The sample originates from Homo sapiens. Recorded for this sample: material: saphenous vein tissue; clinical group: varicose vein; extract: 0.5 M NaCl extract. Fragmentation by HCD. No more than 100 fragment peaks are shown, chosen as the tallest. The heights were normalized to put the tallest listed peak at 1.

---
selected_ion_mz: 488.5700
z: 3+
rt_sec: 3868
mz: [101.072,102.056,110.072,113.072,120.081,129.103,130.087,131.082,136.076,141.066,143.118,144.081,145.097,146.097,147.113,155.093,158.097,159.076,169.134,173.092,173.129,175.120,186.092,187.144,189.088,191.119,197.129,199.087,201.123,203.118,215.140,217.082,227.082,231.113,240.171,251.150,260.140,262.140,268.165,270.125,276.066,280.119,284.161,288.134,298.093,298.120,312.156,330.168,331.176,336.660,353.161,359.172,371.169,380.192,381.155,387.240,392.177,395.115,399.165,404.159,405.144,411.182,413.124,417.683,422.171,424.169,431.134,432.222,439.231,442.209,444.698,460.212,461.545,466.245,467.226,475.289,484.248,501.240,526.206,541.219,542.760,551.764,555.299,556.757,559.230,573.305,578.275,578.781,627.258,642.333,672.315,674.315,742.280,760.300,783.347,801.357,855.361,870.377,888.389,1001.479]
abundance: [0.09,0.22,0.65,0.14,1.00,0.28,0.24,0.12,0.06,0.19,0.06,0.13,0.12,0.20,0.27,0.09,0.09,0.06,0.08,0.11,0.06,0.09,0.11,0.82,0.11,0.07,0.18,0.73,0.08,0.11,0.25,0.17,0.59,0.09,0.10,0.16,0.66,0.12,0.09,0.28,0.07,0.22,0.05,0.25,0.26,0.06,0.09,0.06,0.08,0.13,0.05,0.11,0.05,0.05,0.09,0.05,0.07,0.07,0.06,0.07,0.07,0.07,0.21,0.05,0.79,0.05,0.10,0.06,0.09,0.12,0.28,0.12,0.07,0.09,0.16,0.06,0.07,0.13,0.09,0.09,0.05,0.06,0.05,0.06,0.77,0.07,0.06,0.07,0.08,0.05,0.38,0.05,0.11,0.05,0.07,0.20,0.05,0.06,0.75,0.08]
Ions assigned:
- F immonium, 120.081
- y3, 422.171
- y4, 559.230
- y7, 888.389
- H immonium, 110.072
- y5, 672.315
- y7²⁺, 444.698
- y1-H2O, 129.103
- y1, 147.113
- y1-NH3, 130.087
- E immonium, 102.056
- y4²⁺, 280.119
- internal-HC(+57.02)D, 413.124
- y6, 801.357
- internal-SELH, 467.226
- y8²⁺, 501.240
- y5²⁺, 336.660
- y2, 262.140
- internal-LSE-H2O, 312.156
- internal-LHC(+57.02)D, 526.206
- y4-H2O, 541.219
- y8, 1001.479
- y3-NH3, 405.144
- y10-H2O²⁺+i, 578.781
- y3-H2O, 404.159
- y6-H2O, 783.347
- y6-H2O²⁺, 392.177
- internal-LHC(+57.02), 411.182
- internal-LSE, 330.168
- y7-H2O, 870.377
- y10-H2O²⁺, 578.275
- y9²⁺, 551.764
- y9-H2O²⁺, 542.760
- internal-ELH, 380.192
Call: (+42.01)-TFATLSELHC(+57.02)DK, probability 0.90
PTMs: acetylation on the N-terminus and carbamidomethylation on C10; Precursor mass error: +8.1 ppm; Share of listed intensity explained: 47%; Source protein: Hemoglobin subunit beta (HBB, P68871); Protein positions: 85-96